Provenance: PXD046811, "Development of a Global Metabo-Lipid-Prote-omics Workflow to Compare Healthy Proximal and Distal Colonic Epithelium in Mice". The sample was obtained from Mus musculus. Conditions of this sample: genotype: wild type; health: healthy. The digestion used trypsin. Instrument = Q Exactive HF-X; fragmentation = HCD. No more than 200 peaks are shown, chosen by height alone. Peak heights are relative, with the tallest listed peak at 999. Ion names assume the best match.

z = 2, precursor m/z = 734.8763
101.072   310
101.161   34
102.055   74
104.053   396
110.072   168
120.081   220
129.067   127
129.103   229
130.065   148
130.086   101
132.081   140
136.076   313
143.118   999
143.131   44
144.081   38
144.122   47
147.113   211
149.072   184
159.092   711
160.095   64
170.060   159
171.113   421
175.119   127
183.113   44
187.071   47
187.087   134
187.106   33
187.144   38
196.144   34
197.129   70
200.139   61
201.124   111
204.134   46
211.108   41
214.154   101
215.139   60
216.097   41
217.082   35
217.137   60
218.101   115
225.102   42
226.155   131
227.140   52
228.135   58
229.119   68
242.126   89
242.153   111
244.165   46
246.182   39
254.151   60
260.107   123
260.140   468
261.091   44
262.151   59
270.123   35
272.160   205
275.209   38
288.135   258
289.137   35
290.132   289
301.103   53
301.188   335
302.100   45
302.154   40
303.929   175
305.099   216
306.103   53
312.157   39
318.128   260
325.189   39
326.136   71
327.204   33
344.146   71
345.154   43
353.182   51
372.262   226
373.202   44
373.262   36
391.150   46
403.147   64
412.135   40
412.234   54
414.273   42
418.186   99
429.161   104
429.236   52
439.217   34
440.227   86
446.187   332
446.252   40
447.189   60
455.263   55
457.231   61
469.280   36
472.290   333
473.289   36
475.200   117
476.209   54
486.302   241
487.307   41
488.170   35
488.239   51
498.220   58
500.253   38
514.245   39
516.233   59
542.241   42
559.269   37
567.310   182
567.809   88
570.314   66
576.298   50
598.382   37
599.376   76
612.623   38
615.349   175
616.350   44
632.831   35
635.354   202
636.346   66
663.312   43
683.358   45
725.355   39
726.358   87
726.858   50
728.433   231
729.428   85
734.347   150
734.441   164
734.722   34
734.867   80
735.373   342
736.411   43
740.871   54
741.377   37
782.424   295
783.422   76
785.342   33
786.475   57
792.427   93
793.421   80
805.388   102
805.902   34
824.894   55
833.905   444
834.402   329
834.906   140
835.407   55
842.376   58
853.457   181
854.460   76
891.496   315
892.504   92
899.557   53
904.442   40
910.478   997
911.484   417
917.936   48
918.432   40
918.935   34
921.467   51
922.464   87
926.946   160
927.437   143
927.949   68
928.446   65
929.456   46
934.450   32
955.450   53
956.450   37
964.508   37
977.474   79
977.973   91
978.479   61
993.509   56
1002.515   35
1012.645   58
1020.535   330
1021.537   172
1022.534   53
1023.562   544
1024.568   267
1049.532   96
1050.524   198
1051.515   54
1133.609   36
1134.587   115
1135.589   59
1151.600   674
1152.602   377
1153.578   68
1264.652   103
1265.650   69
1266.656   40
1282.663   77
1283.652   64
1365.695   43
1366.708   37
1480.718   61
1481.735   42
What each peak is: 175.119 is y1 +R; 262.151 is y2 +S; 472.290 is y4 +PL; 635.354 is y5 +Y; 782.424 is y6 +F; 853.457 is y7 +A; 910.478 is y8 +G; 1023.562 is y9 +L; 1282.663 is y11 +MQ; 318.128 is b2 +WM; 446.187 is b3 +Q; 559.269 is b4 +L; 455.263 is y4-NH3; 1133.609 is y10-H2O; 1134.587 is y10-NH3; 567.310 is y10-H2O²⁺; 1264.652 is y11-H2O; 632.831 is y11-H2O²⁺; 429.161 is b3-NH3; 542.241 is b4-NH3; 290.132 is a2; 726.358 is precursor-NH3²⁺; 101.072 is immonium Q; 104.053 is immonium M; 120.081 is immonium F; 136.076 is immonium Y; 159.092 is immonium W; 160.095 is immonium W+i; 447.189 is b3+i; 567.809 is y10-H2O²⁺+i; 726.858 is precursor-NH3²⁺+i; 783.422 is y6+i; 854.460 is y7+i; 911.484 is y8+i; 1024.568 is y9+i; 1135.589 is y10-NH3+i; 1265.650 is y11-H2O+i; 1266.656 is y11-H2O+2i
Possible identities:
* WMQLGAFYPLSR	99%
Formula: C70H101N17O16S; Monoisotopic mass: 1467.7333 Da; Error: +3.2 ppm; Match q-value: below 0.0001; Observed mass: 1467.738 Da; Order not fixed by the main ion series: P9-L10
Another precursor seems to contribute: EVDILISTALIPGK, 2+, precursor 734.94. Ions: 147.113 is y1; 204.134 is y2; 229.119 is b2; 301.188 is y3; 344.146 is b3; 414.273 is y4; 457.231 is b4; 570.314 is b5; 786.475 is y8; 899.557 is y9; 1012.645 is y10